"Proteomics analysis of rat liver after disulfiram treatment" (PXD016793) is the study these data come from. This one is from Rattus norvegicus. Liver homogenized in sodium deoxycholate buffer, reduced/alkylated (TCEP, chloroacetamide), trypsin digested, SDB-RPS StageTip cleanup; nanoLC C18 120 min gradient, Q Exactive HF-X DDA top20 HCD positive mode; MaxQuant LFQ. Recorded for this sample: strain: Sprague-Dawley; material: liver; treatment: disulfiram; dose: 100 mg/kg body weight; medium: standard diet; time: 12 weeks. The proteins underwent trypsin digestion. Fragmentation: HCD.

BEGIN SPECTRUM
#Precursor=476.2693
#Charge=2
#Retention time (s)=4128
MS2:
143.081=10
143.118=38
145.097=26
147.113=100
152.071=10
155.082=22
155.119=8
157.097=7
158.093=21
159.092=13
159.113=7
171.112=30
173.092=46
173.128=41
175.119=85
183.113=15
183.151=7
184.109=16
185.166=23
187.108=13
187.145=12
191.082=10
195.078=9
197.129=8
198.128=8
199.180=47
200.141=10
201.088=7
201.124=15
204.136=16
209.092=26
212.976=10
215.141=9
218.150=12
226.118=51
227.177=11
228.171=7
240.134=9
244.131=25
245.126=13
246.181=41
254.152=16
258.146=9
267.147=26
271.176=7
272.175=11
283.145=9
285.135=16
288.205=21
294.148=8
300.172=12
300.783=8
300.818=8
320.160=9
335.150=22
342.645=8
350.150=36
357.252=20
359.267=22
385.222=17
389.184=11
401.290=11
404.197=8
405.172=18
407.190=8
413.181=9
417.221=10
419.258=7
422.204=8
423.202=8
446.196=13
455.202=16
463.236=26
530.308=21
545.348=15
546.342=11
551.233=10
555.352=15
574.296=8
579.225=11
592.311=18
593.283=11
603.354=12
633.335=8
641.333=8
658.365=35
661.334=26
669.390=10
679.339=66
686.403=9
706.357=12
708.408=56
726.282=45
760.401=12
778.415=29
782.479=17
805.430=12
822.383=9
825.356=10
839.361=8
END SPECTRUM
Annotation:
147.113 → y1
246.181 → y2
359.267 → y3
545.348 → y4
708.408 → y5
244.131 → b2
407.190 → b3
593.283 → b4
706.357 → b5
805.430 → b6
228.171 → y2-H2O
226.118 → b2-H2O
389.184 → b3-H2O
463.236 → internal-YWL
159.092 → imm(W)
Putative peptide: DKYWLVK (99%)
Mods: none
Formula: C47H70N10O11
Calculated monoisotopic mass: 950.5226 Da
Error: +1.6 ppm
Bonds covered: 5 of 6
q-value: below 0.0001
Organism: Rattus norvegicus
Measured neutral mass: 950.524 Da
Residues whose order the peaks leave open: D1-K2
Probably mixed in: FFQIQNR, 2+, precursor 476.75. Ions: y1 175.119, y3 417.221, b3 423.202, y4 530.308, y5 658.365